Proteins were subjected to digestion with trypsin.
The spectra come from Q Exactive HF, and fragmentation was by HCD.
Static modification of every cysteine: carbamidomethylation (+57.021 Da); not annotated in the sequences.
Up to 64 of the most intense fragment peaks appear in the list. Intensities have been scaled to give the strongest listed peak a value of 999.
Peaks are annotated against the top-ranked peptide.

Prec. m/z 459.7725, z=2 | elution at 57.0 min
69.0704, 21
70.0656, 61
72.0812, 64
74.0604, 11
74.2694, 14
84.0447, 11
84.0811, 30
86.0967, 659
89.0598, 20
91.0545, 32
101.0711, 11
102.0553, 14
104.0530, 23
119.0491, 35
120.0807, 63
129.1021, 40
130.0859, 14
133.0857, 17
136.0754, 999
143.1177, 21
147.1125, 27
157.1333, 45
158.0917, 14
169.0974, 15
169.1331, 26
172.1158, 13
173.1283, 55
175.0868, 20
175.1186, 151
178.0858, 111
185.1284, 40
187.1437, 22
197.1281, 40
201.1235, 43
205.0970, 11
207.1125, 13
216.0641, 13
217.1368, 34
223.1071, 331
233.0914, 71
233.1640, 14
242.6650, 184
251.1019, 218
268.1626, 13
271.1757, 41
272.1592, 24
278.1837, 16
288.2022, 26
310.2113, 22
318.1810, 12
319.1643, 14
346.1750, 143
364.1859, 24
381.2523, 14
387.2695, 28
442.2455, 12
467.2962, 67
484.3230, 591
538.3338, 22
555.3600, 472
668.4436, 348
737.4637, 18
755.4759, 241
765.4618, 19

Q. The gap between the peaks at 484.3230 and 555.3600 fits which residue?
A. Delta = 71.0370; match: alanine (A) (residue mass 71.0371).

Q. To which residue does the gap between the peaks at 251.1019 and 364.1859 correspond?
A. Here the gap is 113.0840, a match for leucine or isoleucine (L/I) with its residue mass of 113.0841.

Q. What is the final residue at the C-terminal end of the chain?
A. Arginine, symbol R.

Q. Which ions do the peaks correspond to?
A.
| m/z | ion |
|---|---|
| 70.0656 | P immonium |
| 72.0812 | V immonium |
| 86.0967 | L/I immonium |
| 136.0754 | Y immonium |
| 157.1333 | int IA-CO |
| 158.0917 | y1-NH3 |
| 169.0974 | int AP |
| 169.1331 | int PV-CO |
| 173.1283 | int SI-CO |
| 175.1186 | y1 |
| 185.1284 | int IA |
| 197.1281 | int PV |
| 201.1235 | int SI |
| 223.1071 | a2 |
| 233.0914 | b2-H2O |
| 242.6650 | y4(2+) |
| 251.1019 | b2 |
| 268.1626 | int APV |
| 271.1757 | y2-NH3 |
| 272.1592 | int SIA |
| 278.1837 | y5(2+) |
| 288.2022 | y2 |
| 310.2113 | int PVL |
| 346.1750 | b3-H2O |
| 364.1859 | b3 |
| 387.2695 | y3 |
| 467.2962 | y4-NH3 |
| 484.3230 | y4 |
| 538.3338 | y5-NH3 |
| 555.3600 | y5 |
| 668.4436 | y6 |
| 737.4637 | y7-H2O |
| 755.4759 | y7 |

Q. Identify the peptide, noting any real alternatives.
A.
* YSIAPVLR: very high, 99%

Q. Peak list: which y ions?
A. y1, y2, y3, y4, y5, y6 and y7.

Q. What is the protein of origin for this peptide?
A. TonB-dependent siderophore receptor (PBR_0438, D8DUF8), residues 238 to 245.